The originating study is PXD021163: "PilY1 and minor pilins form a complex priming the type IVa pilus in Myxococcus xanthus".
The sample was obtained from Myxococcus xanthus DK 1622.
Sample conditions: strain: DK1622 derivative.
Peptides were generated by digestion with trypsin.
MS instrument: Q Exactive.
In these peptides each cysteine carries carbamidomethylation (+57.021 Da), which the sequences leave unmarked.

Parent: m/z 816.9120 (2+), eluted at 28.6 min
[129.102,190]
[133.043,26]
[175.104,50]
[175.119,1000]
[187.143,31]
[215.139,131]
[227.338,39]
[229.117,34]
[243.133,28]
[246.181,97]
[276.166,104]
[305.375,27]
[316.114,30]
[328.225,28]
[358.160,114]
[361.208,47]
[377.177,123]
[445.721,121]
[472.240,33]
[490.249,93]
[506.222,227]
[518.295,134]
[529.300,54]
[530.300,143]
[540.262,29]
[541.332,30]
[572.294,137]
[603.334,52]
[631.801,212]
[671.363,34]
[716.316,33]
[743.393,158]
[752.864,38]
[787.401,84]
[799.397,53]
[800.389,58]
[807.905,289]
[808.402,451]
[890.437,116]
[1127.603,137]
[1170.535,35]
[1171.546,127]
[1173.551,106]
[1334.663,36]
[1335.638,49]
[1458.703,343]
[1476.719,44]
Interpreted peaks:
ion	m/z
y(1) +R	175.119
y(3) +SD	377.177
y(4) +E	506.222
y(7) +IRD	890.437
y(7)²⁺	445.721
y(11)²⁺	631.801
y(13)²⁺ +LE	752.864
b(5)	541.332
b(7) +SD	743.393
b(10) +IRD	1127.603
b(13) +ESD	1458.703
prec-H2O²⁺	807.905
prec-NH3²⁺	808.402
int. LE-CO	215.139
int. DI	229.117
int. LE	243.133
Interpretation: KLEGISDIRDESDR
Probability: 99%
Modifications: none | Molecular formula: C66H113N21O27 | Explained intensity: 62% | Bond coverage: 7 of 13 | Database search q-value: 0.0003 | Protein match: DNA gyrase subunit A (gyrA, Q1DE91) | Location: 301-314 | Order taken from the database: L2-E3, G4-I5, S6-D7, I8-D10, S12-D13